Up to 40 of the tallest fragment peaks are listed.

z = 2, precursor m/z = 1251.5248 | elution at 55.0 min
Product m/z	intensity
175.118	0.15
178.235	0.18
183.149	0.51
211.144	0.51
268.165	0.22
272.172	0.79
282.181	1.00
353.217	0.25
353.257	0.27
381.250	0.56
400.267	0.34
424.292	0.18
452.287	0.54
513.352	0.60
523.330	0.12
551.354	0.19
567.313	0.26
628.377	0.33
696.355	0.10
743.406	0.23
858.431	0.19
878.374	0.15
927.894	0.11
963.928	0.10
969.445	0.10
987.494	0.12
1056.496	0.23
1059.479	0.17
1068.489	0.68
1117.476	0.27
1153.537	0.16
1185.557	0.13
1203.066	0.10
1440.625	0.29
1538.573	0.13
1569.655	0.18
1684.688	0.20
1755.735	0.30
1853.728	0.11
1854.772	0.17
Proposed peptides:
1) AVPIAVADEGES(+79.97)ES(+79.97)EDDDLKPR | firm
Modifications: phosphorylation on S12 and phosphorylation on S14; Calculated mass: 2501.0248 Da; Explained intensity: 66%; Cleavages seen: 11 of 21; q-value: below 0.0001; Species: Mus musculus; Observed mass: 2501.035 Da
Ions assigned: 175.12 (y1+), 272.17 (y2+), 400.27 (y3+), 513.35 (y4+), 628.38 (y5+), 743.41 (y6+), 858.43 (y7+), 268.17 (b3+), 381.25 (b4+), 452.29 (b5+), 551.35 (b6+), 1056.50 (y9-H3PO4+), 1117.48 (y20-H3PO4++), 353.26 (a4+), 424.29 (a5+), 183.15 (internal PI-CO), 211.14 (internal PI), 282.18 (internal PIA), 567.31 (internal PIAVAD)

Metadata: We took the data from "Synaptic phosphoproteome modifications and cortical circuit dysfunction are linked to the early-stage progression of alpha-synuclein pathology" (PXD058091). Derived from Mus musculus. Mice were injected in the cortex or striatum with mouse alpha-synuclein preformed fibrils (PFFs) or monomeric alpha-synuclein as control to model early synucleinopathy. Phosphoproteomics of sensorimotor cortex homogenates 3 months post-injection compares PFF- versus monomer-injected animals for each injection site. Recorded for this sample: strain: C57; material: sensorimotor cortex homogenate; treatment: monomeric alpha-synuclein (control); time: 3 months post-injection; extract: phosphopeptide enrichment (PolyMAC). Digestion protease: trypsin. The measurements used Orbitrap Fusion Lumos as the mass spectrometer and HCD for fragmentation.